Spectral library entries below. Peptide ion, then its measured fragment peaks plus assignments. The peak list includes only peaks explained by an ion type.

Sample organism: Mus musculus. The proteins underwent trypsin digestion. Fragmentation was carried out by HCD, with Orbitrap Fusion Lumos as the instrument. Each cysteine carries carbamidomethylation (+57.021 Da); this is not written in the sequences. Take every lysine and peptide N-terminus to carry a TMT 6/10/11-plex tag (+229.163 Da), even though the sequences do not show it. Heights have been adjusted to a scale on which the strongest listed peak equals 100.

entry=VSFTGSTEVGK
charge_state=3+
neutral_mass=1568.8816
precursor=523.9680
* 120.081 -> 4 (imm F);
* 203.103 -> 2 (internal TE-28);
* 213.087 -> 1 (internal TE-18);
* 230.170 -> 12 (whole tag);
* 231.097 -> 4 (internal TE);
* 301.244 -> 4 (a_1);
* 329.239 -> 9 (b_1);
* 376.276 -> 13 (y_1);
* 398.260 -> 2 (b_2-18);
* 416.271 -> 16 (b_2);
* 433.297 -> 100 (y_2);
* 532.366 -> 45 (y_3);
* 535.344 -> 6 (a_3);
* 545.329 -> 4 (b_3-18);
* 563.339 -> 24 (b_3);
* 636.392 -> 4 (a_4);
* 643.397 -> 5 (y_4-18);
* 646.376 -> 3 (b_4-18);
* 661.408 -> 12 (y_4);
* 664.387 -> 23 (b_4);
* 693.413 -> 2 (a_5);
* 703.397 -> 4 (b_5-18);
* 721.408 -> 33 (b_5);
* 762.454 -> 2 (y_5);
* 780.445 -> 8 (a_6);
* 790.429 -> 19 (b_6-18);
* 808.440 -> 15 (b_6);
* 881.493 -> 4 (a_7);
* 891.476 -> 17 (b_7-18);
* 909.487 -> 9 (b_7);
* 1010.534 -> 5 (a_8);
* 1020.519 -> 4 (b_8-18);
* 1038.529 -> 13 (b_8)
END
Probability: 0.99

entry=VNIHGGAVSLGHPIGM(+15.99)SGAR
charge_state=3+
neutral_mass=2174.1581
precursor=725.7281
* 167.093 -> 7 (internal HG-28);
* 175.119 -> 16 (y_1);
* 195.087 -> 6 (internal HG);
* 230.170 -> 23 (whole tag);
* 347.216 -> 15 (b_4^2);
* 375.726 -> 15 (b_5^2);
* 402.705 -> 6 (y_8^2);
* 404.237 -> 33 (b_6^2);
* 439.756 -> 37 (b_7^2);
* 443.281 -> 17 (b_2);
* 489.291 -> 8 (b_8^2);
* 523.801 -> 24 (b_9-18^2);
* 528.371 -> 12 (a_3);
* 530.268 -> 13 (y_6-64);
* 532.806 -> 15 (b_9^2);
* 556.366 -> 25 (b_3);
* 594.266 -> 10 (y_6);
* 643.353 -> 6 (y_7-64);
* 693.425 -> 18 (b_4);
* 740.405 -> 100 (y_8-64);
* 750.445 -> 6 (b_5);
* 804.403 -> 27 (y_8);
* 850.510 -> 7 (a_7);
* 877.462 -> 6 (y_9-64);
* 878.505 -> 12 (b_7);
* 934.485 -> 16 (y_10-64);
* 977.573 -> 7 (b_8);
* 1046.594 -> 5 (b_9-18);
* 1047.586 -> 6 (b_9-17);
* 1064.605 -> 6 (b_9);
* 1065.606 -> 8 (b_9 iso1);
* 1134.603 -> 12 (y_12-64);
* 1234.707 -> 15 (b_11);
* 1235.713 -> 20 (b_11 iso1);
* 1418.749 -> 5 (y_16-64)
END
Probability: 0.99